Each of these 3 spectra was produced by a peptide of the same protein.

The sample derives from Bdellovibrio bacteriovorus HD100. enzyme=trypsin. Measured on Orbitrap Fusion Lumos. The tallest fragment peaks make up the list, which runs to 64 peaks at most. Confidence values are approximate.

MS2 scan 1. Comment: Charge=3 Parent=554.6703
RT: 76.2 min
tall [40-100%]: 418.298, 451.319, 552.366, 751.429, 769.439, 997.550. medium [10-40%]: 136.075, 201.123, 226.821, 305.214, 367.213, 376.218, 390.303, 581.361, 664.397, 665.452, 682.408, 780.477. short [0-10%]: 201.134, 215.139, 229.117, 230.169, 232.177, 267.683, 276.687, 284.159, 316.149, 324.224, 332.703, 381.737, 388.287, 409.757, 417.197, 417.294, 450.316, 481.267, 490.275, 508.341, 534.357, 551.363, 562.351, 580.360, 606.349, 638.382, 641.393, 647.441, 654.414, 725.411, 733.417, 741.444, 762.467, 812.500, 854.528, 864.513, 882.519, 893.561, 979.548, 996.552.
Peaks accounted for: 451.319 = y1, 552.366 = y2, 276.687 = y2^2+, 665.452 = y3, 780.477 = y4, 893.561 = y5, 418.298 = b1, 581.361 = b2, 682.408 = b3, 769.439 = b4, 882.519 = b5, 997.550 = b6, 534.357 = y2-H2O, 267.683 = y2-H2O^2+, 647.441 = y3-H2O, 324.224 = y3-H2O^2+, 762.467 = y4-H2O, 381.737 = y4-H2O^2+, 664.397 = b3-H2O, 751.429 = b4-H2O, 864.513 = b5-H2O, 979.548 = b6-H2O, 390.303 = a1, 654.414 = a3, 741.444 = a4, 854.528 = a5, 201.123 = internal SL, 215.139 = internal LT, 229.117 = internal LD, 316.149 = internal SLD, 417.197 = internal TSLD, 136.075 = Y immonium, 305.214 = cleaved tag
Candidates:
- (tmtpro)-IYTSLDLTK(tmtpro) (0.99)

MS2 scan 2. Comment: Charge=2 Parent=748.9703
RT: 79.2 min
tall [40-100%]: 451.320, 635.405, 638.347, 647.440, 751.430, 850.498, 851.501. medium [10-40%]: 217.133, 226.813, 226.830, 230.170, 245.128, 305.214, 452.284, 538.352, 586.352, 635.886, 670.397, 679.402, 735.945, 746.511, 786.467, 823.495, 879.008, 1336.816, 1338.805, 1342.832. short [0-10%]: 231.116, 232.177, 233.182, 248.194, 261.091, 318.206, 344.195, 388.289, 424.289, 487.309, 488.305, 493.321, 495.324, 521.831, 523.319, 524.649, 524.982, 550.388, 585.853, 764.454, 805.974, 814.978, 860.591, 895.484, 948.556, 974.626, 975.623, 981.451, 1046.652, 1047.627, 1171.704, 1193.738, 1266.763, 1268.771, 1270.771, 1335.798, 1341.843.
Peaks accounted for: 451.320 = y1, 550.388 = y2, 647.440 = y3, 746.511 = y4, 974.626 = y6, 452.284 = b1, 523.319 = b2, 638.347 = b3, 751.430 = b4, 850.498 = b5, 424.289 = a1, 495.324 = a2, 305.214 = cleaved tag
Candidates:
- (tmtpro)-FADIVPVK(tmtpro) (0.99)
Likely also present: (tmtpro)-K(tmtpro)FTGEVSLTGQPFVMEPSK(tmtpro) [z=4] - 538.352 = y2, 635.405 = y3, 895.484 = y5, 1171.704 = b5, 1270.771 = b6

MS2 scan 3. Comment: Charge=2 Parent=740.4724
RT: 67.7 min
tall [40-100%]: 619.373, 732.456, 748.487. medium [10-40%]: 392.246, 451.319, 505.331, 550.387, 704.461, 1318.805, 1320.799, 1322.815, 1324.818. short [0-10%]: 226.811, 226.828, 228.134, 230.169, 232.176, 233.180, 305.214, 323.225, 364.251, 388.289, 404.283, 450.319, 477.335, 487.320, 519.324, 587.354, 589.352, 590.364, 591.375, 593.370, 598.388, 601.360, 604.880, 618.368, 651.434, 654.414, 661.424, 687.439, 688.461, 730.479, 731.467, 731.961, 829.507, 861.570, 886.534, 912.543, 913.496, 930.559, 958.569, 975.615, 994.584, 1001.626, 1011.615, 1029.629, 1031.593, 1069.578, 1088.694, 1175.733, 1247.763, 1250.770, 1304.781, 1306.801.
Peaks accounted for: 451.319 = y1, 550.387 = y2, 651.434 = y3, 748.487 = y4, 861.570 = y5, 975.615 = y6, 1088.694 = y7, 392.246 = b1, 505.331 = b2, 619.373 = b3, 732.456 = b4, 829.507 = b5, 930.559 = b6, 1029.629 = b7, 730.479 = y4-H2O, 487.320 = b2-H2O, 601.360 = b3-H2O, 912.543 = b6-H2O, 1011.615 = b7-H2O, 364.251 = a1, 477.335 = a2, 591.375 = a3, 704.461 = a4, 1001.626 = a7, 731.467 = parent-H2O^2+, 731.961 = parent-NH3^2+, 228.134 = internal LN, 305.214 = cleaved tag
Candidates:
- (tmtpro)-SLNIPTVK(tmtpro) (0.99)

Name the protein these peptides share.
Penicillin-binding protein 1A (mrcA, Q6MRC8).

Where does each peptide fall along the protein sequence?
IYTSLDLTK (292-300), FADIVPVK (361-368), SLNIPTVK (600-607).

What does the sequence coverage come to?
25 of the 898 residues, or 3%.